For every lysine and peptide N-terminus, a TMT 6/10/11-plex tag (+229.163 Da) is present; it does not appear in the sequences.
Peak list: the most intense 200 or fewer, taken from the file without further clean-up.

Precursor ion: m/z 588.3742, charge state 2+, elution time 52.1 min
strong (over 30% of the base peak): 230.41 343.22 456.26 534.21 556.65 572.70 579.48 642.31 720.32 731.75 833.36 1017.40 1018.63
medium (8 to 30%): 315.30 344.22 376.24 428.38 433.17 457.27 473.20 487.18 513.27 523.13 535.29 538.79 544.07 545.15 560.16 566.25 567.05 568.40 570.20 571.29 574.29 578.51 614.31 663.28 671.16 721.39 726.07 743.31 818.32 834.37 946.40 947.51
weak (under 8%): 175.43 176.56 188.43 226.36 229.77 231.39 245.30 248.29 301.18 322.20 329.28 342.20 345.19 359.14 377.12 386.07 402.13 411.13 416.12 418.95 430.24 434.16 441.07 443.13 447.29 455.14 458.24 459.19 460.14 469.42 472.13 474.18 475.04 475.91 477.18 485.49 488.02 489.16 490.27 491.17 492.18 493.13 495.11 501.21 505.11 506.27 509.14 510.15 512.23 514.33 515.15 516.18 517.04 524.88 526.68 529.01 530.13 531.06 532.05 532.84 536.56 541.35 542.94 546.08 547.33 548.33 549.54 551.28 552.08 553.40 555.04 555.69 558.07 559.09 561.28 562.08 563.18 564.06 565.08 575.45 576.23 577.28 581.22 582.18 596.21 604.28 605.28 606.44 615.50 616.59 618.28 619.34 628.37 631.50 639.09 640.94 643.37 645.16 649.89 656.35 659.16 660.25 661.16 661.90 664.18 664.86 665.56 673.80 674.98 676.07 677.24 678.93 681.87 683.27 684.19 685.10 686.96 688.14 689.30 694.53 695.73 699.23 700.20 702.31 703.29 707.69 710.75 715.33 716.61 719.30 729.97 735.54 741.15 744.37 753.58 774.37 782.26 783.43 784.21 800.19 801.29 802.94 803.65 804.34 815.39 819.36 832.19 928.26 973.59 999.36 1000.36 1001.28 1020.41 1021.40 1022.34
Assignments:
376.24  y1 +K
433.17  y2 +G
534.21  y3 +T
663.28  y4 +E
720.32  y5 +G
833.36  y6 +L
343.22  b1 +L
456.26  b2 +L
513.27  b3 +G
642.31  b4 +E
743.31  b5 +T
702.31  y5-H2O
815.39  y6-H2O
315.30  a1
428.38  a2
614.31  a4
579.48  prec-H2O++
377.12  y1 M+1
434.16  y2 M+1
457.27  b2 M+1
514.33  b3 M+1
535.29  y3 M+1
643.37  b4 M+1
664.18  y4 M+1
721.39  y5 M+1
744.37  b5 M+1
834.37  y6 M+1
Peptide call: LLGETGK
Confidence: 0.99
Theoretical neutral mass: 1174.7327 Da
Error: +1.0 ppm
Bond coverage: 6 of 6
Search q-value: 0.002
Precursor neutral mass: 1174.734 Da
Termini: one end was not made by the enzyme
Order not shown by the fragments: none

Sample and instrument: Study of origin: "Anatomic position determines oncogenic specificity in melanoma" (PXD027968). Species of origin: Homo sapiens. The proteins had been digested by trypsin. Mass spectrometer Orbitrap Fusion Lumos, fragmentation CID. Fragment m/z values are accurate only to about 0.5.